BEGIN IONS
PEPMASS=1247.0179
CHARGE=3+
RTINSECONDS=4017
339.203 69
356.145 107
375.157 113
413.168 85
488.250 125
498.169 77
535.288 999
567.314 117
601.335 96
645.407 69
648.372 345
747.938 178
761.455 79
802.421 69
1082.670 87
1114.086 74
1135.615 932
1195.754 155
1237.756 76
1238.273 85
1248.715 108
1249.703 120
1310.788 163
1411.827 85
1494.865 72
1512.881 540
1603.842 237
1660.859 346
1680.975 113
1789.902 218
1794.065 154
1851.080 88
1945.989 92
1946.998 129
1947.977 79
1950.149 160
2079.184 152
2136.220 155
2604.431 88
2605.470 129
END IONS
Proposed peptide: YLLVRPQVLLDTTPALGVEGPEEIPNYILPYQK (near certain, 99%)
Modified residues: none; Chemical formula: C175H276N40O50; Monoisotopic mass: 3738.0284 Da; Mass error: +0.9 ppm; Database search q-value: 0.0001; Taxon: Synechocystis sp.; Order not fixed by the main ion series: Y1-R5, P6-L9, P14-A15, P21-I24, P25-Y27, P30-K33
Annotated peaks: internal PALG (339.203), internal PEE (356.145), internal EGPE (413.168), internal IPNY (488.250), y4 (535.288), internal PALGVE (567.314), internal PNYIL (601.335), b5 (645.407), y5 (648.372), b13-H2O++ (747.938), y6 (761.455), y13++ (802.421), b9 (1082.670), y20++ (1114.086), y9 (1135.615), b10 (1195.754), b11 (1310.788), b12 (1411.827), b13-H2O (1494.865), b13 (1512.881), y13 (1603.842), y14 (1660.859), b15 (1680.975), y15 (1789.902), b16 (1794.065), b17 (1851.080), y17 (1945.989), y17 M+1 (1946.998), b18 (1950.149), b19 (2079.184), b20 (2136.220), b24 (2604.431)

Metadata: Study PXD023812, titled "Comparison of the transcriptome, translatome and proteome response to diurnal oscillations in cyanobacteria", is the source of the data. The sample was taken from Synechocystis sp. PCC 6803 substr. GT-I. The sample: strain: PCC 6803 substrain GT-I; material: cells; medium: BG-11; setting: turbidostat photobioreactor, artificial day-night light regime, 7% CO2. The peptides come from proteins digested with trypsin. Fragmentation by HCD; spectra measured on Q Exactive HF.